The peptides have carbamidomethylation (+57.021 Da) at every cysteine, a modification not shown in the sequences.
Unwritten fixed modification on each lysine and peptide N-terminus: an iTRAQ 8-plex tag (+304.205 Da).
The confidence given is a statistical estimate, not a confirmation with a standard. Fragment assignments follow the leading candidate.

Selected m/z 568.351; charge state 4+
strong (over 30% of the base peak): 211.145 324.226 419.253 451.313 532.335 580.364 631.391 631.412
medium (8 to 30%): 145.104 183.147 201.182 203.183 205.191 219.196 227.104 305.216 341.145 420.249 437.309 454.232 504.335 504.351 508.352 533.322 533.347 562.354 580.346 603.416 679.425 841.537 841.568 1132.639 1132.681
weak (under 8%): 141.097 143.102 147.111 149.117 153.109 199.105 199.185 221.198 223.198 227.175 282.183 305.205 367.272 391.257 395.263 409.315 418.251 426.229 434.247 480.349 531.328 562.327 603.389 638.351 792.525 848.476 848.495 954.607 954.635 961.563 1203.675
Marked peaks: 451.313 -> y1; 580.364 -> y2; 679.425 -> y3; 792.525 -> y4; 1132.639 -> y7; 1203.675 -> y8; 419.253 -> b1; 532.335 -> b2; 631.412 -> b3; 841.537 -> b5; 954.635 -> b6; 562.354 -> y2-H2O; 391.257 -> a1; 504.351 -> a2; 603.416 -> a3; 183.147 -> internal PL-CO; 211.145 -> internal PL; 227.175 -> internal LL; 324.226 -> internal PLL; 341.145 -> internal PEN; 395.263 -> internal LLAP; 437.309 -> internal PLLL
Possible peptides:
  NLVPLLLAPENLVEK [99%]
Elemental formula: C91[13C]14H180N24[15N]2O28
Calculated mass: 2269.3871 Da
Bond coverage: 11 of 14
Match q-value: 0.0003
From protein: GB1/RHD3-type G domain-containing protein (ATL2, A0ABI7XFV2)
Observed mass: 2269.375 Da
Residues the ladder does not order: P4-L5, P9-N11

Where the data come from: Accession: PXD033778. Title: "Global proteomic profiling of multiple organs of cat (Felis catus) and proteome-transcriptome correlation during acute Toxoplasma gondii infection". The origin of the sample is Felis catus. Sample conditions: time: 7 days post-infection. Digestion of the proteins employed trypsin. Spectra from TripleTOF 5600.